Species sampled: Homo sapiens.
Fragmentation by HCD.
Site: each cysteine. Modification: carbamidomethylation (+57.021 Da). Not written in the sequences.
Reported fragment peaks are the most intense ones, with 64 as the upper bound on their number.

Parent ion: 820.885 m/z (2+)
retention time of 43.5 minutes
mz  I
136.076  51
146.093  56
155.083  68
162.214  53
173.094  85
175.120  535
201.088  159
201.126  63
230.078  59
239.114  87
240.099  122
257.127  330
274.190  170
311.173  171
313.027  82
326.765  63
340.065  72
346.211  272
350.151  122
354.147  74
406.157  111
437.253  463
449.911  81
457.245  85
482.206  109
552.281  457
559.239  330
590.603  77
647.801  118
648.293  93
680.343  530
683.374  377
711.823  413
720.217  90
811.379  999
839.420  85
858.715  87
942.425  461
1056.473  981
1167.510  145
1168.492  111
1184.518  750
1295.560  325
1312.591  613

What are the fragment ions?
175.12 y1 +R | 274.19 y2 +V | 437.25 y3 +Y | 552.28 y4 +D | 680.34 y5 +Q | 811.38 y6 +M | 942.43 y7 +M | 1056.47 y8 +N | 1184.52 y9 +Q | 1312.59 y10 +Q | 201.13 b2 +LS | 457.25 b4 +QQ | 1167.51 y9-NH3 | 1295.56 y10-NH3 | 647.80 y10-H2O++ | 648.29 y10-NH3++ | 711.82 y11-H2O++ | 311.17 b3-H2O | 257.13 internal QQ | 136.08 Y immonium

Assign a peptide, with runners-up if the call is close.
LSQQQNMMQDYVR (0.99)

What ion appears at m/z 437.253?
The peak at m/z 437.253 belongs to y3, i.e. the last 3 residues (YVR), charge 1+.